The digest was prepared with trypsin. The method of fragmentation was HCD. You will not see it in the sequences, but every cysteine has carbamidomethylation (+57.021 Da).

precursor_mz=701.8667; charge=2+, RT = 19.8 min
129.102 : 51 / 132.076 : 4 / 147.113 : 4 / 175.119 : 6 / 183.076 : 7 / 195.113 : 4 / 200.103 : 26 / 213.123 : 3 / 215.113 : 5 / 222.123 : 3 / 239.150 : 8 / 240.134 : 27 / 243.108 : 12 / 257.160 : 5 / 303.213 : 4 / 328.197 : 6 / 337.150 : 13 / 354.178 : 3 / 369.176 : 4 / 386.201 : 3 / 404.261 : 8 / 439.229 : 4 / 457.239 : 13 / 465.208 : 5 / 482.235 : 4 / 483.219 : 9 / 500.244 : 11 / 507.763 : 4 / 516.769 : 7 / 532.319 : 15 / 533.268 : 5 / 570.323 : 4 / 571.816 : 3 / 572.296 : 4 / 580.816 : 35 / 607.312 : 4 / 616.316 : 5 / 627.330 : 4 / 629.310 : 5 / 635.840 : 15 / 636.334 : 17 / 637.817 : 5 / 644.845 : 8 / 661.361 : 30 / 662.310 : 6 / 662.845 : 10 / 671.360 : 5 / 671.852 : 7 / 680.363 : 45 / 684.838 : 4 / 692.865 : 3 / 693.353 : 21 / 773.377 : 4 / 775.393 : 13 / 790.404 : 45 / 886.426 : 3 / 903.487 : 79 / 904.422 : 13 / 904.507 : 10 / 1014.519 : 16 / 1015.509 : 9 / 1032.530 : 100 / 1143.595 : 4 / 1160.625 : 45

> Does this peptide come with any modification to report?
Yes. The peptide carries the following: carbamylation on the N-terminus.

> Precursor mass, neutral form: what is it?
Mass (neutral) 1401.719 Da, computed as (m/z − 1.00728) × 2.

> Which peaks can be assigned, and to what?
129.102 y1-H2O, 147.113 y1, 215.113 a2, 243.108 b2, 257.160 int(QK), 303.213 y2, 354.178 b3-NH3, 386.201 int(QKE), 404.261 y3, 482.235 b4-H2O, 483.219 b4-NH3, 500.244 b4, 507.763 y8-H2O++, 516.769 y8++, 532.319 y4, 571.816 y9-H2O++, 580.816 y9++, 635.840 y10-H2O++, 636.334 y10-NH3++, 644.845 y10++, 661.361 y5, 692.865 p-H2O++, 693.353 p-NH3++, 773.377 y6-NH3, 790.404 y6, 903.487 y7, 1014.519 y8-H2O, 1015.509 y8-NH3, 1032.530 y8, 1143.595 y9-NH3, 1160.625 y9

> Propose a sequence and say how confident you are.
{"[Carbamyl]-AQKELEEQTRK": 0.99}

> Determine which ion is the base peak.
m/z 1032.530 is assigned as y8, that is, the last 8 residues (ELEEQTRK), charge 1+.

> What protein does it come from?
Radixin (RDX, P35241), residues 361 to 371.

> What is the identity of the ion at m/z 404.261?
The peak at m/z 404.261 is assigned to y3, which represents the last 3 residues (TRK), charge 1+.